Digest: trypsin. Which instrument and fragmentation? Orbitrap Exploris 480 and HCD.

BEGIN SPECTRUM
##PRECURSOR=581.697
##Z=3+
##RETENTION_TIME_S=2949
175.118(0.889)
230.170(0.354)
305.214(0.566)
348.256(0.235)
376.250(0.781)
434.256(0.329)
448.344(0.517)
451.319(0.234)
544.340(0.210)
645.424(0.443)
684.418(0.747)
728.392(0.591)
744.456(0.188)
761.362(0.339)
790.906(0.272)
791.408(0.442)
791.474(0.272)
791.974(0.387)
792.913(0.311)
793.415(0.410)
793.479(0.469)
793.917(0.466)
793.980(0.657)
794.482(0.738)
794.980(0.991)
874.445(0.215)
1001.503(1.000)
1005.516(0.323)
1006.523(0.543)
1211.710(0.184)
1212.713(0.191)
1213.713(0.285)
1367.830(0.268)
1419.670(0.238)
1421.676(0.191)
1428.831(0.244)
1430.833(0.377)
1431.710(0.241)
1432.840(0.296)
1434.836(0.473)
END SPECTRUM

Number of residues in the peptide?
Residue count: 11.

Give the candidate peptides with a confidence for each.
(tmtpro)-APALSPTRPPK(tmtpro) (0.99)

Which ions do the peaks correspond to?
376.25 b1; 684.42 y10++; 305.21 whole tag; 645.42 y3; 1367.83 y10; 348.26 a1; 451.32 y1; 544.34 b3; 744.46 b5

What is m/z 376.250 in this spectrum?
The signal at m/z 376.250 corresponds to b1, namely the first residue (A), charge 1+.

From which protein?
Isoform 3 of Sorbin and SH3 domain-containing protein 2 (SORBS2, O94875-3), residues 274 to 284; it is shared, with other genes numbering 2.

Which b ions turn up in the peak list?
b1, b3 and b5.